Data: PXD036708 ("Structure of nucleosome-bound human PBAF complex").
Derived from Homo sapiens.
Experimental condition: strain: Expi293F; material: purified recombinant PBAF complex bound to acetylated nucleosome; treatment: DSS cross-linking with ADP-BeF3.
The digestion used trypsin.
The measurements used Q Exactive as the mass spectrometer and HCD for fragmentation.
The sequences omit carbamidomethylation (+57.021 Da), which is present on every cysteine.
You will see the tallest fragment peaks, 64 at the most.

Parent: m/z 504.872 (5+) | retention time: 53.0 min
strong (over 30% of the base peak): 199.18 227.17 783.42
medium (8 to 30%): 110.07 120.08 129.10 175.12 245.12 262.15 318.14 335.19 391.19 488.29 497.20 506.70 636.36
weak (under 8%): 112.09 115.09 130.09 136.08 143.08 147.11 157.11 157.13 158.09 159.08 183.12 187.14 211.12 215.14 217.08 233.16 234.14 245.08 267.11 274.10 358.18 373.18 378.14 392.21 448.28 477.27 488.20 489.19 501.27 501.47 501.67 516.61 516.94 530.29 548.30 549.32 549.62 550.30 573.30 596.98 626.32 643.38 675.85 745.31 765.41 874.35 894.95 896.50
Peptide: KKVEHEISEGNVAT(-18.01)AAAAALASAATK
Confidence in the match: 30%
Other contenders: none
Observed mass: 2519.324 Da
Assignments:
mz,ion
147.11,y1
477.27,y5
548.30,y6
129.10,b2++
626.32,b11++
675.85,b12++
549.62,b16+++
573.30,b17+++
894.95,b18++
596.98,b18+++
130.09,y1-NH3
530.29,y6-H2O
643.38,y7-H2O
501.27,precursor-H2O^5
501.47,precursor-NH3^5
110.07,imm. H
501.67,precursor-NH3^5 isotope